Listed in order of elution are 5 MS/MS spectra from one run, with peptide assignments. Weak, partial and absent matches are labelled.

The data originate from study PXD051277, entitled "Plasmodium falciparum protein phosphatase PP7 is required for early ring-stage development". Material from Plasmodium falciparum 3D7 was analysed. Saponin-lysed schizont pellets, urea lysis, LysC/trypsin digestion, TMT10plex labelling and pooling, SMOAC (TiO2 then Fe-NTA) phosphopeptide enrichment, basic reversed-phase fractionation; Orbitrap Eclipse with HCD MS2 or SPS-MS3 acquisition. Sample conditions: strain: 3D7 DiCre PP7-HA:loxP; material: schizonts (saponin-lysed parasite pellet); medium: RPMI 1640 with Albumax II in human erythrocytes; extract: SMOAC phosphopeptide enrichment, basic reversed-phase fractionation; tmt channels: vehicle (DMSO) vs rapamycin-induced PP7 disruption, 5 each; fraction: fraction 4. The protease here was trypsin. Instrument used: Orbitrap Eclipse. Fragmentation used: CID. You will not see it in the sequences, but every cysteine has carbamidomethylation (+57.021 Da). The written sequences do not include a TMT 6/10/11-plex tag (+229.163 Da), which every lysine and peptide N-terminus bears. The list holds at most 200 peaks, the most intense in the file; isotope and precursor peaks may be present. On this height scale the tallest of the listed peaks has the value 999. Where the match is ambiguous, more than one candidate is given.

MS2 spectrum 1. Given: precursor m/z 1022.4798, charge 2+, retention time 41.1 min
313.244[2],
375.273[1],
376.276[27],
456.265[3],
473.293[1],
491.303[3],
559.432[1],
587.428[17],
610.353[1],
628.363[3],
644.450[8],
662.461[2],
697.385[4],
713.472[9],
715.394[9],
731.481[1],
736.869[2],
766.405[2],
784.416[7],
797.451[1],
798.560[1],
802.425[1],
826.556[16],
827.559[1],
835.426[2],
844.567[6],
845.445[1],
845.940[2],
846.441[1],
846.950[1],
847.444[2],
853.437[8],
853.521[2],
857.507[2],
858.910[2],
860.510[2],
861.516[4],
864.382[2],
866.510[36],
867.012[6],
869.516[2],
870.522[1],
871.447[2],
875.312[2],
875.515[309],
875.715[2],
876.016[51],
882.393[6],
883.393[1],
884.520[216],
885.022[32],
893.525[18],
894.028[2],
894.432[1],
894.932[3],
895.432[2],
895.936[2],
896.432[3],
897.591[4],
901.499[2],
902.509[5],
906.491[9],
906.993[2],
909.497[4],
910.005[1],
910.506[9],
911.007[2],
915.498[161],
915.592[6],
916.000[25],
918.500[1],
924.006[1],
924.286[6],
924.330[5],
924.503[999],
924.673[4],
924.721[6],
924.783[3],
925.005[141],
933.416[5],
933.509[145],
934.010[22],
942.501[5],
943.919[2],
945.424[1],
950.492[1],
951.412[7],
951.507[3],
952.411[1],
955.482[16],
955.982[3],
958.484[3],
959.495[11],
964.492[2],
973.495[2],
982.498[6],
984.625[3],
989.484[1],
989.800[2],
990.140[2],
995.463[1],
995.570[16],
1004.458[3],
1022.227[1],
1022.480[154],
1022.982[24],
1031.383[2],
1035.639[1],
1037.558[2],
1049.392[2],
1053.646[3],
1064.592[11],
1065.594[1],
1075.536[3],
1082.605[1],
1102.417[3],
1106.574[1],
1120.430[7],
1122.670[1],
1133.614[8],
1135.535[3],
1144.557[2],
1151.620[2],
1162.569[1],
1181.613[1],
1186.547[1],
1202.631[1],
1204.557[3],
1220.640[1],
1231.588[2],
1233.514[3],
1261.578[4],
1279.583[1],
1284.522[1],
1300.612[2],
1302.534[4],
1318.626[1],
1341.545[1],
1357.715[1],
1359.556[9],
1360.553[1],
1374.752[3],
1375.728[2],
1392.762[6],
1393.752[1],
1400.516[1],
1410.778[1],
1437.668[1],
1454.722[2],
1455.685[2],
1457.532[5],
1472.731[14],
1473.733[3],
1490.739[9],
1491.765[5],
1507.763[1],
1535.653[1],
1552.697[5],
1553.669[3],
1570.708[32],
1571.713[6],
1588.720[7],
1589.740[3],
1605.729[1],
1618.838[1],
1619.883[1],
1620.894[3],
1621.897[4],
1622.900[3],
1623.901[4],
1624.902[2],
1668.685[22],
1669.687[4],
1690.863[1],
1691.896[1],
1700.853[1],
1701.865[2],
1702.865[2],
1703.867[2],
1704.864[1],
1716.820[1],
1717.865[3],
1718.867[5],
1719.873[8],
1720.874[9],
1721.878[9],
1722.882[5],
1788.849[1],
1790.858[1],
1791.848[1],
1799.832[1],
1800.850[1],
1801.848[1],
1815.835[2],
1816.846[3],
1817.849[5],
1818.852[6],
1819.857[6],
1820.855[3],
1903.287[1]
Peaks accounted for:
ion	m/z
y1	376.276
y2	491.303
y3	628.363
y4	715.394
y5	882.393
y6	1049.392
y7	1120.430
y8	1233.514
y9	1400.516
y10	1457.532
b1	587.428
b2	644.450
b5	995.570
b6	1162.569
b9	1553.669
b10	1668.685
y2-H2O	473.293
y3-H2O	610.353
y4-H2O	697.385
y5-H3PO4	784.416
y5-H2O	864.382
y6-H3PO4	951.412
y6-H2O	1031.383
y7-H2O	1102.417
y8-H3PO4	1135.535
y9-H3PO4	1302.534
y10-H3PO4	1359.556
b3-H3PO4	713.472
b4-H3PO4	826.556
b5-H3PO4	897.591
b6-H3PO4	1064.592
b6-H2O	1144.557
b7-H3PO4	1231.588
b8-H3PO4	1318.626
b9-H3PO4	1455.685
b9-H2O	1535.653
b10-H3PO4	1570.708
a1	559.432
precursor-H3PO4 2+	973.495
precursor 2+	1022.480
b4-H3PO4 13C	827.559
y5 13C	883.393
y6-H3PO4 13C	952.411
precursor 2+ 13C	1022.982
b6-H3PO4 13C	1065.594
y10-H3PO4 13C	1360.553
b10-H3PO4 13C	1571.713
b10 13C	1669.687
Putative IDs:
#1 KGS(+79.97)IAS(+79.97)S(+79.97)SHDK [tentative, 40%]
#2 KGS(+79.97)IAS(+79.97)SS(+79.97)HDK [speculative, 35%]
#3 KGS(+79.97)IASS(+79.97)S(+79.97)HDK [speculative, 10%]
Protein match: CCAAT-box DNA binding protein subunit B (PF3D7_0618000, C6KT20) | Taxon: Plasmodium falciparum | Precursor neutral mass: 2042.945 Da

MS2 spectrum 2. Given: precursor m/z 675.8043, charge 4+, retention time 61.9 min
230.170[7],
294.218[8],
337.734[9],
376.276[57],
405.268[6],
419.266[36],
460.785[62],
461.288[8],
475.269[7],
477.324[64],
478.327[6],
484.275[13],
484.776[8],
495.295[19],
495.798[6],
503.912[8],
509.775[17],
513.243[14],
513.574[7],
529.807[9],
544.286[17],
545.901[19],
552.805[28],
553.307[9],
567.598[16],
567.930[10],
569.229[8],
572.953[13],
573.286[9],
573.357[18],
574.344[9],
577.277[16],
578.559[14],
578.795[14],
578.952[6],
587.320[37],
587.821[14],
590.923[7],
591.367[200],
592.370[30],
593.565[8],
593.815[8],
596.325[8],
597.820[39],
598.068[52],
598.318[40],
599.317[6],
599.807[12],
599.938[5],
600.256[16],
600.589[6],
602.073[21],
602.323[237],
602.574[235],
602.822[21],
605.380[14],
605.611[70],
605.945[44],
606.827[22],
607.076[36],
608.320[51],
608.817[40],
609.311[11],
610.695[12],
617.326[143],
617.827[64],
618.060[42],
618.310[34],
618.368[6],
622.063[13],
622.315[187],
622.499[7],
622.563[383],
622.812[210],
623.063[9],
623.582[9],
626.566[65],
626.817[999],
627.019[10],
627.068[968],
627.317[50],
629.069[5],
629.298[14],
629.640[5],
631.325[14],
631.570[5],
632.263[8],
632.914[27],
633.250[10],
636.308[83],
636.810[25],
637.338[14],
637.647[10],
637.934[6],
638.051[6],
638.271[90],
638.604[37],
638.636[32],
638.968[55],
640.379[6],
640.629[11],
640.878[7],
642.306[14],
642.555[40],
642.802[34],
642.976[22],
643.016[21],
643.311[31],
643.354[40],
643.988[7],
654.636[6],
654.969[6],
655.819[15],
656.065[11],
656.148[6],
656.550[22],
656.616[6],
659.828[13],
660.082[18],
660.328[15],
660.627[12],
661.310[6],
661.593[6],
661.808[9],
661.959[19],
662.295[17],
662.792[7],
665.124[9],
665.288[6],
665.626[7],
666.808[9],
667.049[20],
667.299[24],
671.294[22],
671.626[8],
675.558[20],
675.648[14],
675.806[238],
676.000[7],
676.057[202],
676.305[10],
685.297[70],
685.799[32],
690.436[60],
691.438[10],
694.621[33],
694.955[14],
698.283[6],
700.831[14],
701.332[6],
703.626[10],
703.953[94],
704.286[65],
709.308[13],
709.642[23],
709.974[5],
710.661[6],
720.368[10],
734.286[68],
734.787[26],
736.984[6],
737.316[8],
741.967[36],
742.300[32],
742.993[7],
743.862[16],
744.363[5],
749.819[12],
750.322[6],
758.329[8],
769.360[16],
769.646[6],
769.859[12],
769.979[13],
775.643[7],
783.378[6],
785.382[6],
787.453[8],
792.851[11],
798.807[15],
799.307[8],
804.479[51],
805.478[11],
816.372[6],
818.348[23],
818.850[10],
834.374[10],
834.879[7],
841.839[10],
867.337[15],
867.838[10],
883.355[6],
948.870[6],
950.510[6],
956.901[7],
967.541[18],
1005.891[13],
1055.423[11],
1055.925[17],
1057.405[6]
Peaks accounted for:
ion	m/z
y1	376.276
y2	477.324
y3	591.367
y4	690.436
y5	804.479
y6	967.541
y6 2+	484.275
y7 2+	552.805
y8 2+	617.326
y11 2+	841.839
b1 2+	294.218
b2 2+	337.734
b3 2+	419.266
b4 2+	509.775
b7 2+	734.286
b8 2+	798.807
b9 2+	867.337
b9 3+	578.559
b10 2+	948.870
b10 3+	632.914
b11 2+	1005.891
b12 2+	1055.423
b12 3+	703.953
b13 3+	741.967
b14 3+	775.643
y3-H2O	573.357
y3-NH3	574.344
y5-NH3	787.453
y6-NH3	950.510
y6-H2O 2+	475.269
y8-H2O 2+	608.320
y11-H3PO4 2+	792.851
y12-H3PO4 2+	883.355
b4-H3PO4 2+	460.785
b5-H3PO4 2+	544.286
b7-H3PO4 2+	685.297
b8-H3PO4 2+	749.819
b9-H3PO4 2+	818.348
b11-H3PO4 2+	956.901
precursor 4+	675.806
cleaved tag	230.170
b4-H3PO4 2+ 13C	461.288
y2 13C	478.327
y6 2+ 13C	484.776
y7 2+ 13C	553.307
y3 13C	592.370
y8-H2O 2+ 13C	608.817
y8 2+ 13C	617.827
b10 3+ 13C	633.250
precursor 4+ 13C	676.057
precursor 4+ 13C2	676.305
b7-H3PO4 2+ 13C	685.799
y4 13C	691.438
b12 3+ 13C	704.286
b7 2+ 13C	734.787
b13 3+ 13C	742.300
b8-H3PO4 2+ 13C	750.322
b8 2+ 13C	799.307
y5 13C	805.478
b9-H3PO4 2+ 13C	818.850
b9 2+ 13C	867.838
b12 2+ 13C	1055.925
Putative IDs:
#1 KSYT(+79.97)S(+79.97)S(+79.97)DEHYNVNTK [fair, 65%]
#2 KS(+79.97)YTS(+79.97)S(+79.97)DEHYNVNTK [speculative, 30%]
Protein match: Ribonuclease, putative (PF3D7_0615400, C6KSZ5) | Taxon: Plasmodium falciparum | Precursor neutral mass: 2699.188 Da

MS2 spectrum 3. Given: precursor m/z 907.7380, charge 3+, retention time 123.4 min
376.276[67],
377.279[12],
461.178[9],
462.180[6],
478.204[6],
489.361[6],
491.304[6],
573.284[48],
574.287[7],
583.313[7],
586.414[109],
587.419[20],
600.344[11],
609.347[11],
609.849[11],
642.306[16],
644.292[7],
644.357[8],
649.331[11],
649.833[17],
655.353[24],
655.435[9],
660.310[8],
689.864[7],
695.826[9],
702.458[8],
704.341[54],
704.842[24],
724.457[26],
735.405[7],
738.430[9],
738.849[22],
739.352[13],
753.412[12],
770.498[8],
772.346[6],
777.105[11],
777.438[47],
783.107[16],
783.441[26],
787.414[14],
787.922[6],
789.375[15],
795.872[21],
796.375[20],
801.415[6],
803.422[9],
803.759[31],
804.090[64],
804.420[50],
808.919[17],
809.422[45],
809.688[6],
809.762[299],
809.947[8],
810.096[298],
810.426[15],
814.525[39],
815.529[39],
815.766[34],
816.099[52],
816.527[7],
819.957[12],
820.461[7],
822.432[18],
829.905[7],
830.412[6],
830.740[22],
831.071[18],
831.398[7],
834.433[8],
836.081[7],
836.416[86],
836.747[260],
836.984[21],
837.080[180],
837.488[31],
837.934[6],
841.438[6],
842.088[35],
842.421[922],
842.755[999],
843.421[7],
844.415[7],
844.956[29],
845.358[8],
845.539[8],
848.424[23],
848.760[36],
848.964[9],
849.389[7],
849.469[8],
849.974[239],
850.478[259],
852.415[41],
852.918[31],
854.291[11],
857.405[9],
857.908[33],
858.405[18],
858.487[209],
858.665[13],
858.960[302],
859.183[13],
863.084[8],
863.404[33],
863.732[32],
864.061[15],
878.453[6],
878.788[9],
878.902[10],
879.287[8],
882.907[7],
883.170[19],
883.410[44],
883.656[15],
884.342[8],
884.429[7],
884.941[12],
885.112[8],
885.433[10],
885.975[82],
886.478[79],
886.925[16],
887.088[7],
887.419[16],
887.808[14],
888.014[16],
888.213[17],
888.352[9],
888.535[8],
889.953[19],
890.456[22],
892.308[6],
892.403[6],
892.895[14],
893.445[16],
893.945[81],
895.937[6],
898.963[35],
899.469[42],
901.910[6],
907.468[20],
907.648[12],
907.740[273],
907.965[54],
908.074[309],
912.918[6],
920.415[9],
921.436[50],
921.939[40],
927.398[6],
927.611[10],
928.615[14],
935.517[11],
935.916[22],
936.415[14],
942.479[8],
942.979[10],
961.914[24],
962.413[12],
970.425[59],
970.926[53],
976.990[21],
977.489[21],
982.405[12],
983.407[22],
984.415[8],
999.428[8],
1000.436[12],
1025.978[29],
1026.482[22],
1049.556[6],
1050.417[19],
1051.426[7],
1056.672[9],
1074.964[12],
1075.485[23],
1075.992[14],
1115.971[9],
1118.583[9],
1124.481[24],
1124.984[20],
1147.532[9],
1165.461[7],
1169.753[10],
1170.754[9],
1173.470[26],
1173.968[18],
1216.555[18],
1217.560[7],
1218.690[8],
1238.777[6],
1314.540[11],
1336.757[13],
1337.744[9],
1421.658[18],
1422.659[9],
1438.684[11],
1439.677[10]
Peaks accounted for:
ion	m/z
y1	376.276
y2	489.361
y3	586.414
y4	753.412
y5	920.415
y7	1147.532
y8	1314.540
y12 2+	1074.964
b3	573.284
b6	1050.417
b7 2+	704.341
b14 2+	1173.470
y4-H3PO4	655.435
y4-H2O	735.405
y5-H3PO4	822.432
y6-H3PO4	935.517
y7-H3PO4	1049.556
y8-H3PO4	1216.555
y9-H3PO4 2+	787.414
y11-H3PO4 2+	942.479
y12-H3PO4 2+	1025.978
b4-H3PO4	642.306
b5-H3PO4	789.375
b7-H3PO4 2+	655.353
b7-NH3 2+	695.826
b8-H3PO4 2+	738.849
b9-H3PO4 2+	795.872
b10-H3PO4 2+	852.415
b10-H2O 2+	892.403
b10-NH3 2+	892.895
b11-H3PO4 2+	935.916
b14-H3PO4 2+	1124.481
precursor 3+	907.740
y1 13C	377.279
b3 13C	574.287
y3 13C	587.419
b7 2+ 13C	704.842
b8-H3PO4 2+ 13C	739.352
y9-H3PO4 2+ 13C	787.922
b9-H3PO4 2+ 13C	796.375
b10-H3PO4 2+ 13C	852.918
precursor 3+ 13C	908.074
b11-H3PO4 2+ 13C	936.415
y11-H3PO4 2+ 13C	942.979
y12-H3PO4 2+ 13C	1026.482
b6 13C	1051.426
b14-H3PO4 2+ 13C	1124.984
b14 2+ 13C	1173.968
y8-H3PO4 13C	1217.560
Putative IDs:
#1 NNDS(+79.97)FYKS(+79.97)NLS(+79.97)S(+79.97)PIK [firm, 98%]
Mods: phosphorylation on S4, phosphorylation on S8, phosphorylation on S11 and phosphorylation on S12 | Protein match: Clathrin light chain (PF3D7_1435500, Q8ILA9) | Taxon: Plasmodium falciparum | Precursor neutral mass: 2720.192 Da

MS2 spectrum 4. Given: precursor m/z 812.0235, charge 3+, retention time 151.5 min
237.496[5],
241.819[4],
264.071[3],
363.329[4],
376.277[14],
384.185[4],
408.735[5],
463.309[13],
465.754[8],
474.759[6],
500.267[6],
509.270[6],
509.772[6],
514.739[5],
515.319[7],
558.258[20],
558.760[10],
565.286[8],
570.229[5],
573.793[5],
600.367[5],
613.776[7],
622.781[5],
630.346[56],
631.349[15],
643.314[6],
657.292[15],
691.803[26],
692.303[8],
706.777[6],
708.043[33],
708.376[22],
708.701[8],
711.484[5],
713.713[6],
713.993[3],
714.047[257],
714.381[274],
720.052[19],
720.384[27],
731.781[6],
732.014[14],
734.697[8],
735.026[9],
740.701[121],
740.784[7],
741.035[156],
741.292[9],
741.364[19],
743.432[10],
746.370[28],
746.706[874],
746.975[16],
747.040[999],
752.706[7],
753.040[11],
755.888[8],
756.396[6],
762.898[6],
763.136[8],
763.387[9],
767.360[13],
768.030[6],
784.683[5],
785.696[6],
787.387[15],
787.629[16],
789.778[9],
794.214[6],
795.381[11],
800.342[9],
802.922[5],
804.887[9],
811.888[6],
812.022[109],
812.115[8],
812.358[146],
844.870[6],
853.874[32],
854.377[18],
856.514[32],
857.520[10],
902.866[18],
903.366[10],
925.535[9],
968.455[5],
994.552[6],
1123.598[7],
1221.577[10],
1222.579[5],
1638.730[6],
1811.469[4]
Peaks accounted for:
ion	m/z
y1	376.277
y2	463.309
y3	600.367
y4	767.360
y4 2+	384.185
y6 2+	514.739
y7 2+	558.258
y8 2+	622.781
y10 2+	789.778
y12 2+	902.866
b2	515.319
b3	630.346
b4	743.432
b5	856.514
y5-H3PO4 2+	408.735
y6-H3PO4 2+	465.754
y7-H3PO4 2+	509.270
y8-H3PO4 2+	573.793
y8-H2O 2+	613.776
y9-H3PO4 2+	657.292
y10-H3PO4 2+	740.784
y12-H3PO4 2+	853.874
b6-H3PO4	925.535
b8-H3PO4	1221.577
precursor 3+	812.022
y7-H3PO4 2+ 13C	509.772
y7 2+ 13C	558.760
b3 13C	631.349
y10-H3PO4 2+ 13C	741.292
precursor 3+ 13C	812.358
y12-H3PO4 2+ 13C	854.377
b5 13C	857.520
y12 2+ 13C	903.366
b8-H3PO4 13C	1222.579
Putative IDs:
#1 WVDLLS(+79.97)S(+79.97)ESNFS(+79.97)HSK [fair, 70%]
#2 WVDLLS(+79.97)S(+79.97)ES(+79.97)NFSHSK [speculative, 10%]
Precursor neutral mass: 2433.049 Da

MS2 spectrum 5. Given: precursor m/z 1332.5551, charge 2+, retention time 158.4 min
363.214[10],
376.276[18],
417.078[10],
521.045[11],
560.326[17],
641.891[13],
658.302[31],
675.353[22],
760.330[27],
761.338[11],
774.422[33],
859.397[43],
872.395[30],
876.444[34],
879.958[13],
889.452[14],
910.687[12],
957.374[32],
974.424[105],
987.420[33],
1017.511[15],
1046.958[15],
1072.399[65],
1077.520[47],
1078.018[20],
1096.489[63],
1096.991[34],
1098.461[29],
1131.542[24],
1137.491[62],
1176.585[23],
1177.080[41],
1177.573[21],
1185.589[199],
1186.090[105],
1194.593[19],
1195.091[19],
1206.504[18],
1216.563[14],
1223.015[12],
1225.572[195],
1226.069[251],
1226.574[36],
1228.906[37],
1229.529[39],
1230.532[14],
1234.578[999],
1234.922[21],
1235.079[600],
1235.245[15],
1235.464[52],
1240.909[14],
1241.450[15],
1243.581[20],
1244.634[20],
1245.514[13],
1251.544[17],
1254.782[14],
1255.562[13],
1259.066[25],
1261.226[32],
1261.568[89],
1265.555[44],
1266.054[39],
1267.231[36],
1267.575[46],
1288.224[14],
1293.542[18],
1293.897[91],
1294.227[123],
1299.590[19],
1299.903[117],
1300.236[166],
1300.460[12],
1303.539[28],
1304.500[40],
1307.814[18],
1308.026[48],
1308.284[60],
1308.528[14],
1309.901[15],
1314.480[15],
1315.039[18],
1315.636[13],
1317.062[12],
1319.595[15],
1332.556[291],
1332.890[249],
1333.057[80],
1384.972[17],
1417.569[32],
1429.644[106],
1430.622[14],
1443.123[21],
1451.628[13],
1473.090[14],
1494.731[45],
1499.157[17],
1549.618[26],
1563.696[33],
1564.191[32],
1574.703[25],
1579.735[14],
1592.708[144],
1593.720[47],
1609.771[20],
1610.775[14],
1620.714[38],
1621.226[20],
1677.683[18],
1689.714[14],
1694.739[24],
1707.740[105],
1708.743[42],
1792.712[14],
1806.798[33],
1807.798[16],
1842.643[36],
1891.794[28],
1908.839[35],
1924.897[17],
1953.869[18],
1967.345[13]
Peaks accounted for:
ion	m/z
y1	376.276
y3	658.302
y5	872.395
y6	987.420
y8	1229.529
y10	1429.644
y11	1592.708
y12	1707.740
y13	1806.798
y14	1953.869
b5	957.374
b6	1072.399
b7	1235.464
b10	1549.618
b11	1677.683
b12	1792.712
b13	1891.794
y3-H3PO4	560.326
y4-H3PO4	675.353
y5-H3PO4	774.422
y6-H3PO4	889.452
y7-H3PO4	1017.511
y7-NH3	1098.461
y8-H3PO4	1131.542
y9-H3PO4	1244.634
y11-H3PO4	1494.731
y11-H2O	1574.703
y12-H2O	1689.714
b4-H3PO4	760.330
b5-H3PO4	859.397
b6-H3PO4	974.424
b7-H3PO4	1137.491
b9-H2O	1417.569
b12-H3PO4	1694.739
b14-H3PO4	1908.839
precursor 2+	1332.556
b4-H3PO4 13C	761.338
y8 13C	1230.532
precursor 2+ 13C	1333.057
y11 13C	1593.720
y12 13C	1708.743
y13 13C	1807.798
Putative IDs:
#1 S(+79.97)FS(+79.97)FVDYSLNQDVDS(+79.97)DK [good, 95%]
Mods: phosphorylation on S1, phosphorylation on S3 and phosphorylation on S15 | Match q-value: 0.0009 | Protein match: Atypical protein kinase, ABC-1 family, putative (PF3D7_1414500, A0A144A1E4) | Taxon: Plasmodium falciparum | Precursor neutral mass: 2663.096 Da